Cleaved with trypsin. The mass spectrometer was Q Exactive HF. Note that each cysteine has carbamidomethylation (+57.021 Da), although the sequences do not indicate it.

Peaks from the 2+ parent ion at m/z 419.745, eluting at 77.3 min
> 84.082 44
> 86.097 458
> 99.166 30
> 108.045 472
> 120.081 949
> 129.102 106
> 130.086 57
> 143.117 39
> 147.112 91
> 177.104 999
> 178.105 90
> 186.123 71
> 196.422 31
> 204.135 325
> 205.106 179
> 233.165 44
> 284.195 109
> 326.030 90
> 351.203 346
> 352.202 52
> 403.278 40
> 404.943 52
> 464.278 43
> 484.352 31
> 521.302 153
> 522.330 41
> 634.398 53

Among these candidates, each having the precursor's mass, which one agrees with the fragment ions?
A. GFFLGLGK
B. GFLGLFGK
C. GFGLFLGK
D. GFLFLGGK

GFLGLFGK, option B.

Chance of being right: 99%
Ion assignments: 84.082 imm K-NH3 | 86.097 imm L/I | 120.081 imm F | 129.102 y1-H2O | 130.086 y1-NH3 | 147.112 y1 | 177.104 a2 | 178.105 a2 M+1 | 186.123 y2-H2O | 204.135 y2 | 284.195 LGL internal | 351.203 y3 | 464.278 y4 | 521.302 y5 | 634.398 y6